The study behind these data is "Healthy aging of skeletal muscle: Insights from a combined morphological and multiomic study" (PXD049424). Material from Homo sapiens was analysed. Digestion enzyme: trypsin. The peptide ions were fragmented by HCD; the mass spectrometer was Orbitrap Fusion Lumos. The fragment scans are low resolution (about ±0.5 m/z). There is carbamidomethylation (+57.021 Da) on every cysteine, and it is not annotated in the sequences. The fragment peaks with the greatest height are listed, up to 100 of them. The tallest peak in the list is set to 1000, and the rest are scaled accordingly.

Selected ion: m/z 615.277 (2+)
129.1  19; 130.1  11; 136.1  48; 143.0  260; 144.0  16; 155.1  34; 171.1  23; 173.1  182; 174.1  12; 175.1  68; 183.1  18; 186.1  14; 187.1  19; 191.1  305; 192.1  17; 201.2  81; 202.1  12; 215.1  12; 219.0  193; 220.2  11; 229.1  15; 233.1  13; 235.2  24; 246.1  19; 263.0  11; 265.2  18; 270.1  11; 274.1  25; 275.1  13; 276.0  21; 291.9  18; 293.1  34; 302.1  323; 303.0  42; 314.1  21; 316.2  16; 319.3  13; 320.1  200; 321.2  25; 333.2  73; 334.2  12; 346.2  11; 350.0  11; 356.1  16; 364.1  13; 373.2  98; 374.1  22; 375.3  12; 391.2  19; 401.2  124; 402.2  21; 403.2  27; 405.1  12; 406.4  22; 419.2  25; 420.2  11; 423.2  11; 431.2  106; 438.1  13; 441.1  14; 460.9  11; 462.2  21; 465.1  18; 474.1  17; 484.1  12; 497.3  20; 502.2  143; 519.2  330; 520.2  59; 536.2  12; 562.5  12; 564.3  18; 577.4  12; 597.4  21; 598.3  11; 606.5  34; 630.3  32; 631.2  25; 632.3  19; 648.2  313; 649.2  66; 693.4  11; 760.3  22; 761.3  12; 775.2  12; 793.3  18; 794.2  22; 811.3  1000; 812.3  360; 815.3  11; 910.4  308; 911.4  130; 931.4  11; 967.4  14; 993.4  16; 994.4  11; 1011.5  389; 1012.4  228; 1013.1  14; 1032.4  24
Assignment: SMTVYEGESAR (99%)
Modified residues: none
Formula: C50H80N14O20S
Calculated monoisotopic mass: 1228.5394 Da
Explained intensity: 72%
Bonds covered: 8 of 10
Measured neutral mass: 1228.539 Da
Order not shown by the fragments: S1-M2, S9-A10
What each peak is:
* 136.1 = Imm-Y
* 175.1 = y1
* 191.1 = a2
* 219.0 = b2
* 302.1 = b3-18
* 320.1 = b3
* 333.2 = y3
* 401.2 = b4-18
* 406.4 = y7^2+
* 419.2 = b4
* 462.2 = y4
* 502.2 = y5-17
* 519.2 = y5
* 520.2 = y5 M+1
* 606.5 = parent-18^2+
* 630.3 = y6-18
* 648.2 = y6
* 649.2 = y6 M+1
* 794.2 = y7-17
* 811.3 = y7
* 812.3 = y7 M+1
* 910.4 = y8
* 911.4 = y8 M+1
* 1011.5 = y9
* 1012.4 = y9 M+1